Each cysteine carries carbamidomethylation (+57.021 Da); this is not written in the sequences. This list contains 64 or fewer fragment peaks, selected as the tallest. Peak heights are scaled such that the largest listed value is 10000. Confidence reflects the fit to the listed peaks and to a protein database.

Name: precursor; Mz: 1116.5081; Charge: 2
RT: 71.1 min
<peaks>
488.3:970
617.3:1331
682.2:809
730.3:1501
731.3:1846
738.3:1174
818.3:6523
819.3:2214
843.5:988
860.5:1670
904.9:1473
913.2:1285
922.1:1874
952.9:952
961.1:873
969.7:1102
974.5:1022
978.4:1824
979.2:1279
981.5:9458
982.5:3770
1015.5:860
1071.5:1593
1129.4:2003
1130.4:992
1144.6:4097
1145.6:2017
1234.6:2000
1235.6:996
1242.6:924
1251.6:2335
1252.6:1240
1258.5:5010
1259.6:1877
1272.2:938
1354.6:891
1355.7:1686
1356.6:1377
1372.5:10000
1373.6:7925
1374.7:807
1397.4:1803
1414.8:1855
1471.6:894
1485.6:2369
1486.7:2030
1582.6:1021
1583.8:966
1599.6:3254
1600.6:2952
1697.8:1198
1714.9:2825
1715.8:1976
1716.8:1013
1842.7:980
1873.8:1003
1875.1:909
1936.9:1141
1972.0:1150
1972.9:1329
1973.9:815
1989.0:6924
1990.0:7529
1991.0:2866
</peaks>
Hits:
- YIIQDNINNYYSNEEDPK, very strong
Formula: C98H142N24O36 | Bond coverage: 15 of 17 | Observed mass: 2231.002 Da | Stretches of unproven order: Y1-I2, P17-K18
Explained peaks:
488.3  y4
617.3  y5
731.3  y6
818.3  y7
981.5  y8
1144.6  y9
1258.5  y10
1372.5  y11
1485.6  y12
1599.6  y13
1714.9  y14
1842.7  y15
922.1  y15^2+
978.4  y16^2+
860.5  b7
974.5  b8
1251.6  b10
1414.8  b11
1873.8  b15
1989.0  b16
1354.6  y11-H2O
1582.6  y13-NH3
1697.8  y14-NH3
730.3  b6-NH3
843.5  b7-NH3
1071.5  b9-NH3
1234.6  b10-NH3
1972.0  b16-NH3
819.3  y7 13C
982.5  y8 13C
1145.6  y9 13C
1235.6  b10-NH3 13C
1252.6  b10 13C
1259.6  y10 13C
1373.6  y11 13C
1486.7  y12 13C
1583.8  y13-NH3 13C
1600.6  y13 13C
1715.8  y14 13C
1972.9  b16-NH3 13C
1990.0  b16 13C

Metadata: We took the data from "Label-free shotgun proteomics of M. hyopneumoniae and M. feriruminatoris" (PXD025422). The study's record names Mesomycoplasma hyopneumoniae 232 and Mycoplasma feriruminatoris. Sample details: strain: 232; material: cells; medium: Hayflick medium without glucose with 0.5% sodium pyruvate; time: 48 h growth. Cleaved with trypsin. Spectra from LTQ Orbitrap Velos, fragmentation method CID. Fragments were measured at unit resolution, so match them within 0.5 m/z.